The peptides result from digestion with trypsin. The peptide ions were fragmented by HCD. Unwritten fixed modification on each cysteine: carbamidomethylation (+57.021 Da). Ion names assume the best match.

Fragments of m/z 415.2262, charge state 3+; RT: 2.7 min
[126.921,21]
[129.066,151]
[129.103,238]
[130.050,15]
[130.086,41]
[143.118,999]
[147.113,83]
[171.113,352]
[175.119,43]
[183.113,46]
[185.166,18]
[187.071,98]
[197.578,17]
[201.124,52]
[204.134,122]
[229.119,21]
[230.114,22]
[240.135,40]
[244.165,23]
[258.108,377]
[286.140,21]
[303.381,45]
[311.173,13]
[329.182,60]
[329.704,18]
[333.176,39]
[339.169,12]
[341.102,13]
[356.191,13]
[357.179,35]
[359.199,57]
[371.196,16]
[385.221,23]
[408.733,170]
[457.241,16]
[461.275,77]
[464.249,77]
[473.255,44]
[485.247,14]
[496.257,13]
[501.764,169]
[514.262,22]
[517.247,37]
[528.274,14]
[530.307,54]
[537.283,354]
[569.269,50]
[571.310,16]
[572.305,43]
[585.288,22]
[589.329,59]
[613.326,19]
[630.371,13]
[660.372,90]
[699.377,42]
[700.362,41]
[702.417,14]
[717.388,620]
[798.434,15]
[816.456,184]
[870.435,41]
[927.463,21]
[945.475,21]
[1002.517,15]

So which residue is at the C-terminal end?
K, that is, lysine.

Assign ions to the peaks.
a2	143.118
y7	717.388
int. AGE	258.108
y11²⁺	537.283
b2	171.113
y1-H2O	129.103
y8	816.456
y8²⁺	408.733
y10²⁺	501.764
int. AG	129.066
y2	204.134
int. GE	187.071
y6	660.372
y1	147.113
y4	461.275
y9-H2O²⁺	464.249
y5	589.329
y7²⁺	359.199
int. EV-CO	201.124
y9²⁺	473.255
y5-NH3	572.305
y7-H2O	699.377
y7-NH3	700.362
y1-NH3	130.086
y3	333.176
int. VAGE	357.179
int. GAQK	385.221
int. EV	229.119
int. GEV	286.140
int. AQKE	457.241
y10	1002.517
y11-H2O²⁺	528.274
int. VGAQ	356.191

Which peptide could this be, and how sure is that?
AVAGEVGAQKEGK
Assignment confidence: 99%

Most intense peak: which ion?
The m/z 143.118 peak is a2, meaning the first 2 residues (AV), charge 1+, minus CO.

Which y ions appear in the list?
y1, y2, y3, y4, y5, y6, y7, y8, y9, y10 and y11.

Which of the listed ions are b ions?
b2.

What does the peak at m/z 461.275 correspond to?
m/z: 461.275 | Ion: y4 | Description: the last 4 residues (KEGK), charge 1+